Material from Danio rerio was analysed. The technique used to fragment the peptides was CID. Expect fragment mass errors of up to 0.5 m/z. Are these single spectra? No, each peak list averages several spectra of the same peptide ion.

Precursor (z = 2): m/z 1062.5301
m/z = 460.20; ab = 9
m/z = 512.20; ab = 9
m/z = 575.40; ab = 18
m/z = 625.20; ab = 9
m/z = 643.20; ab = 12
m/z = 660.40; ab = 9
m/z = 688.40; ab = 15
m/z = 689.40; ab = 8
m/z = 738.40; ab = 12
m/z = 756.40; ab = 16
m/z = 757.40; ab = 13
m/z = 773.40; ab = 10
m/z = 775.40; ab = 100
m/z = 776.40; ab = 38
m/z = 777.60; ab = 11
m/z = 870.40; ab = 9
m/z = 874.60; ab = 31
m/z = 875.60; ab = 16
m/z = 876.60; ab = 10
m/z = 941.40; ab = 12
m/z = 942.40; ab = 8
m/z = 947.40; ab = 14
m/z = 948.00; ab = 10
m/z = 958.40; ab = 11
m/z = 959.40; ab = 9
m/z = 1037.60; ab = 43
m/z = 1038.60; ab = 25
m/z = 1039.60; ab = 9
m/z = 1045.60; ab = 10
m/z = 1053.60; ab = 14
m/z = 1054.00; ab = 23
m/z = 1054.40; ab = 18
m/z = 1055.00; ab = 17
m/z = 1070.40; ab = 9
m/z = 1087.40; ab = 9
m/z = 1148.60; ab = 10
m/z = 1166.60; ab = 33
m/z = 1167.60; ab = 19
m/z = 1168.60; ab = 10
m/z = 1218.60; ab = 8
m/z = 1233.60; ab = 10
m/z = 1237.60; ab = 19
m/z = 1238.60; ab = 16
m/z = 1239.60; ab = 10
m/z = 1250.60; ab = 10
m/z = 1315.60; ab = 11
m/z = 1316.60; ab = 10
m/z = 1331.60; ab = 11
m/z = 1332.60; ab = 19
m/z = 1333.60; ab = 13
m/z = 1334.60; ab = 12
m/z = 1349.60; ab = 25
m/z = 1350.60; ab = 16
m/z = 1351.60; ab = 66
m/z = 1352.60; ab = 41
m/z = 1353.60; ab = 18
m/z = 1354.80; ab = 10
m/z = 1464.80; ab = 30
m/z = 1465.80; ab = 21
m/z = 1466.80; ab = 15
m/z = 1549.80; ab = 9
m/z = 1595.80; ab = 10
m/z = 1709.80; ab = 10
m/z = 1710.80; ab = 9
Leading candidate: TELANMINAEYVSLDELAK (prob. 99%)
Molecular formula: C92H150N22O33S; Intensity explained: 78%; Order not fixed by the main ion series: T1-E2, L3-A4, E16-K19
Fragment annotation:
y4: 460.20
b5-NH3: 512.20
y5: 575.40
b6-NH3: 643.20
b6: 660.40
y6: 688.40
y6 M+1: 689.40
b7-NH3: 756.40
b7: 773.40
y7: 775.40
y7 M+1: 776.40
b8-NH3: 870.40
y8: 874.60
y8 M+1: 875.60
b9-NH3: 941.40
b9-NH3 M+1: 942.40
y17^2+: 947.40
b9: 958.40
b9 M+1: 959.40
y9: 1037.60
y9 M+1: 1038.60
prec-H2O^2+: 1053.60
b10-NH3: 1070.40
b10: 1087.40
y10-H2O: 1148.60
y10: 1166.60
y10 M+1: 1167.60
b11-NH3: 1233.60
y11: 1237.60
y11 M+1: 1238.60
b11: 1250.60
b12-H2O: 1331.60
b12-NH3: 1332.60
b12-NH3 M+1: 1333.60
b12: 1349.60
b12 M+1: 1350.60
y12: 1351.60
y12 M+1: 1352.60
y13: 1464.80
y13 M+1: 1465.80
b14: 1549.80
y14: 1595.80
y15: 1709.80
y15 M+1: 1710.80